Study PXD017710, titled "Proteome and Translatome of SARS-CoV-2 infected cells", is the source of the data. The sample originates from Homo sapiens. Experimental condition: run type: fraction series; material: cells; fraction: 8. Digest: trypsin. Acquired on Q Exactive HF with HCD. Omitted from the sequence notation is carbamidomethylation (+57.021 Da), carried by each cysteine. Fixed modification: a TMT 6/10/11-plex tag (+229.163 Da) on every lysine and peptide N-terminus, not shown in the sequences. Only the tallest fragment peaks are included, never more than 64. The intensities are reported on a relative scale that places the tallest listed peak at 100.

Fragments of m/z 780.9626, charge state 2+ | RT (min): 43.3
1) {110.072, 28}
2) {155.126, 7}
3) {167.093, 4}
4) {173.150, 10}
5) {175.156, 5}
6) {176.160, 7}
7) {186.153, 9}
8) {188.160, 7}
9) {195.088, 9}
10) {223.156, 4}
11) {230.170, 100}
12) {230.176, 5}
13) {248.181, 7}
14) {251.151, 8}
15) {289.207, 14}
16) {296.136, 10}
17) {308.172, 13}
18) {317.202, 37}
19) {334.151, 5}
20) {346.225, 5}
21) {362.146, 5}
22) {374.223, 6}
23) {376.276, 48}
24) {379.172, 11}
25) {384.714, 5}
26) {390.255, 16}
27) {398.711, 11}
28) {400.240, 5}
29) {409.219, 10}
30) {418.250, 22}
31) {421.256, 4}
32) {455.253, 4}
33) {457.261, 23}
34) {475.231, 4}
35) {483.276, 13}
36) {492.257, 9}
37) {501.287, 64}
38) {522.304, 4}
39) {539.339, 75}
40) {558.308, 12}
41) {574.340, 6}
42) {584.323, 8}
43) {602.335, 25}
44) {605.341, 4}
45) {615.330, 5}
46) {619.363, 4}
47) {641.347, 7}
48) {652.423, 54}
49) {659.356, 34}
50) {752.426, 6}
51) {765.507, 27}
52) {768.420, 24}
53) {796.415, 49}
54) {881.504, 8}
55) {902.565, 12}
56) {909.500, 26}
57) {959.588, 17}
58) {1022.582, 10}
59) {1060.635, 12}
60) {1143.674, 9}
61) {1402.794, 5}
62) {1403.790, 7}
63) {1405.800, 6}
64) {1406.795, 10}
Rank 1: STT[Dehydrated]TGHLIYK
Chance of being right: 0.90
Other contenders: nothing close
Chemical formula: C66[13C]8H119N15[15N]2O19; Monoisotopic mass: 1559.9077 Da; Intensity explained: 82%; Bond coverage: 9 of 9
Annotation:
1) {110.072, 28} (imm. H)
2) {155.126, 7} (?)
3) {167.093, 4} (internal-GH-CO)
4) {173.150, 10} (?)
5) {175.156, 5} (?)
6) {176.160, 7} (?)
7) {186.153, 9} (?)
8) {188.160, 7} (?)
9) {195.088, 9} (internal-GH)
10) {223.156, 4} (internal-HL-CO)
11) {230.170, 100} (cleaved tag)
12) {230.176, 5} (?)
13) {248.181, 7} (?)
14) {251.151, 8} (internal-HL)
15) {289.207, 14} (a1)
16) {296.136, 10} (internal-TGH)
17) {308.172, 13} (internal-GHL)
18) {317.202, 37} (b1)
19) {334.151, 5} (?)
20) {346.225, 5} (?)
21) {362.146, 5} (?)
22) {374.223, 6} (?)
23) {376.276, 48} (y1)
24) {379.172, 11} (internal-T[Dehydrated]TGH)
25) {384.714, 5} (?)
26) {390.255, 16} (a2)
27) {398.711, 11} (b6++)
28) {400.240, 5} (b2-H2O)
29) {409.219, 10} (internal-TGHL)
30) {418.250, 22} (b2)
31) {421.256, 4} (internal-GHLI)
32) {455.253, 4} (b7++)
33) {457.261, 23} (?)
34) {475.231, 4} (?)
35) {483.276, 13} (b3-H2O)
36) {492.257, 9} (?)
37) {501.287, 64} (b3)
38) {522.304, 4} (?)
39) {539.339, 75} (y2)
40) {558.308, 12} (?)
41) {574.340, 6} (a4)
42) {584.323, 8} (b4-H2O)
43) {602.335, 25} (b4)
44) {605.341, 4} (?)
45) {615.330, 5} (?)
46) {619.363, 4} (?)
47) {641.347, 7} (b5-H2O)
48) {652.423, 54} (y3)
49) {659.356, 34} (b5)
50) {752.426, 6} (?)
51) {765.507, 27} (y4)
52) {768.420, 24} (a6)
53) {796.415, 49} (b6)
54) {881.504, 8} (a7)
55) {902.565, 12} (y5)
56) {909.500, 26} (b7)
57) {959.588, 17} (y6)
58) {1022.582, 10} (b8)
59) {1060.635, 12} (y7)
60) {1143.674, 9} (y8)
61) {1402.794, 5} (?)
62) {1403.790, 7} (?)
63) {1405.800, 6} (?)
64) {1406.795, 10} (?)